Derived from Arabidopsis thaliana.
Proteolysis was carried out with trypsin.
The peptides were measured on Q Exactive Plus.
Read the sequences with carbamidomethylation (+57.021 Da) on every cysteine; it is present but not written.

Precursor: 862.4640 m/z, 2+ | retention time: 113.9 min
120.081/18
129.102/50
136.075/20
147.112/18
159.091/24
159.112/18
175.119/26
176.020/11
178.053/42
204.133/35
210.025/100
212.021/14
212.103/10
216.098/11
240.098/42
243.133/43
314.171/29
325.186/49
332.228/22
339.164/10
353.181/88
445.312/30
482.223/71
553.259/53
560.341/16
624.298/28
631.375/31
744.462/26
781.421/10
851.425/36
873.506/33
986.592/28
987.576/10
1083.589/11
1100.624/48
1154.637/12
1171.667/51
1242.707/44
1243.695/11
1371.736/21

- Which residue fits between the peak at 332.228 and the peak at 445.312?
  The spacing comes out at 113.084. That corresponds to leucine or isoleucine (L/I), residue mass 113.084.

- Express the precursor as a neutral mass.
  Mass (neutral) 1722.913 Da, computed as (m/z − 1.00728) × 2.

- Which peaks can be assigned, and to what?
  147.112 (y1); 204.133 (y2); 332.228 (y3); 445.312 (y4); 560.341 (y5); 631.375 (y6); 744.462 (y7); 873.506 (y8); 986.592 (y9); 1100.624 (y10); 1171.667 (y11); 1242.707 (y12); 1371.736 (y13); 240.098 (b2); 353.181 (b3); 482.223 (b4); 553.259 (b5); 624.298 (b6); 851.425 (b8); 129.102 (y1-H2O); 1083.589 (y10-NH3); 1154.637 (y11-NH3); 212.103 (a2); 325.186 (a3); 243.133 (internal IE); 314.171 (internal IEA)

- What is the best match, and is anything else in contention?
  [-17.0265]-QQIEAANLEIADLKGK
Confidence in the match: very high

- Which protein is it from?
  COP1-interactive protein 1 (CIP1, F4JZY1), residues 133 to 148 (other genes whose proteins hold it: 3).

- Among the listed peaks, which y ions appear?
  y1, y2, y3, y4, y5, y6, y7, y8, y9, y10, y11, y12 and y13.

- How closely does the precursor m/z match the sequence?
  -1.0 ppm, based on a calculated m/z of 862.4649.